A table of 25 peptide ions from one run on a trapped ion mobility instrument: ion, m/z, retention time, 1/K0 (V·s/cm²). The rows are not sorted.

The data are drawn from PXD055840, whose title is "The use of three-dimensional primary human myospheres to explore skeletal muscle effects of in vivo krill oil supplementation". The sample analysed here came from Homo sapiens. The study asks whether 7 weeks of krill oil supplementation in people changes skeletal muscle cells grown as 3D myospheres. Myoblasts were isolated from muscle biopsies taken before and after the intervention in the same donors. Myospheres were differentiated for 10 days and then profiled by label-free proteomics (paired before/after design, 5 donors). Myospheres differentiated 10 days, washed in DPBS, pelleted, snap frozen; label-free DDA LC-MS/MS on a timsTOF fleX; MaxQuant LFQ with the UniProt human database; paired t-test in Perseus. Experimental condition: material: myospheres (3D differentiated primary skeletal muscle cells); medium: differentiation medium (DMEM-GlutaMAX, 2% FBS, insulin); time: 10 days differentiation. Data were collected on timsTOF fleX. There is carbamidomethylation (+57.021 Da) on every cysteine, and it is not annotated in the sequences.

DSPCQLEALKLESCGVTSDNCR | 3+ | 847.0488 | 26.6 min | 0.925
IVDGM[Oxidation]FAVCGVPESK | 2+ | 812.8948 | 25.3 min | 1.016
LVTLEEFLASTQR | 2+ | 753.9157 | 40.2 min | 1.001
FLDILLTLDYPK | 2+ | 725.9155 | 42.0 min | 1.064
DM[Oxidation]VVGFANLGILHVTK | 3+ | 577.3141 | 35.1 min | 0.877
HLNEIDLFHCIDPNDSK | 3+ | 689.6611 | 30.1 min | 0.905
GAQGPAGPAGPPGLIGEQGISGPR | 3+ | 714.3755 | 27.4 min | 0.938
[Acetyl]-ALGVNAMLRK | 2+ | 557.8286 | 16.6 min | 0.873
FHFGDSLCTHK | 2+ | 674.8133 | 17.8 min | 0.936
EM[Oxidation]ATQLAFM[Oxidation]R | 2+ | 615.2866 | 20.0 min | 0.884
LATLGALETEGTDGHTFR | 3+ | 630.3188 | 26.8 min | 0.889
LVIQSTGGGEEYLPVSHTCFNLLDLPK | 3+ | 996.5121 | 37.6 min | 1.001
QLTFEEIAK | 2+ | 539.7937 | 26.3 min | 0.855
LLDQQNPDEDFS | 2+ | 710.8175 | 24.9 min | 0.963
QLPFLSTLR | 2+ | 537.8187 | 34.9 min | 0.855
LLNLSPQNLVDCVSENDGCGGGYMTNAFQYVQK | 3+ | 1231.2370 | 40.9 min | 1.143
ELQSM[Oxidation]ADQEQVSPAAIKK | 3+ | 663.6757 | 14.7 min | 0.900
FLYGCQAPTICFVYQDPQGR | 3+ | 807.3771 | 35.4 min | 0.886
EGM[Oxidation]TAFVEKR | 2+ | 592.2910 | 9.2 min | 0.888
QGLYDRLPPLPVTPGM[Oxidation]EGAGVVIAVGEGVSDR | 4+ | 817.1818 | 38.1 min | 1.050
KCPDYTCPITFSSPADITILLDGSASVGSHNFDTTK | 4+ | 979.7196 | 39.0 min | 1.149
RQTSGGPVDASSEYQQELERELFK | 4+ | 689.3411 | 31.6 min | 0.914
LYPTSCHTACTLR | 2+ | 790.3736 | 13.1 min | 1.003
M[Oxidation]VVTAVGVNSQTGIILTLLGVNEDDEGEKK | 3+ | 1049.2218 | 41.9 min | 1.221
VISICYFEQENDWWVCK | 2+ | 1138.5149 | 39.9 min | 1.220